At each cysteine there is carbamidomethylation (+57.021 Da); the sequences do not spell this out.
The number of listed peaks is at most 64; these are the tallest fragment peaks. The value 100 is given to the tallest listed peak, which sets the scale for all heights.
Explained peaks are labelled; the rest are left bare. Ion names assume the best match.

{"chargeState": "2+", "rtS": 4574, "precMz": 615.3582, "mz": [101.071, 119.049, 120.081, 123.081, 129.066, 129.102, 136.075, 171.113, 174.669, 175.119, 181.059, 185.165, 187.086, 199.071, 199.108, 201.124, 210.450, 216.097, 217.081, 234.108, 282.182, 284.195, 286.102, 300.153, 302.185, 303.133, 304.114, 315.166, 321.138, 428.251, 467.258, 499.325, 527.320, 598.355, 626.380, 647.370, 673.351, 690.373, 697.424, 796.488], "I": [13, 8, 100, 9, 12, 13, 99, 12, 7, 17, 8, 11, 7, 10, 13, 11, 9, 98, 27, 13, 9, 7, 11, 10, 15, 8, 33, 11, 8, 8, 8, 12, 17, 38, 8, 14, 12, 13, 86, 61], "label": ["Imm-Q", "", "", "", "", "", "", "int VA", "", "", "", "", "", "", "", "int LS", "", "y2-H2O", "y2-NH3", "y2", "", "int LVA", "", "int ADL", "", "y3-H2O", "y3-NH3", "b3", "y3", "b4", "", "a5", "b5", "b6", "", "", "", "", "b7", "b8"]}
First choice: KADLVAVVLSQS (99%)
Chemical formula: C54H96N14O18
Matched intensity: 53%
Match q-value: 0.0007
Taxon: Phaeodactylum tricornutum
Order not fixed by the main ion series: K1-D3, Q11-S12

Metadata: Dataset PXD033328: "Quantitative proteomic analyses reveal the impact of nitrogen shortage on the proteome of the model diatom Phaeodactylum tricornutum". Sample organism: Phaeodactylum tricornutum. Sample conditions: strain: Pt1 CCMP2561; material: cells; time: 7 days. Proteins were cut into peptides with trypsin. Peptides were fragmented with HCD and the spectra were recorded on Q Exactive HF.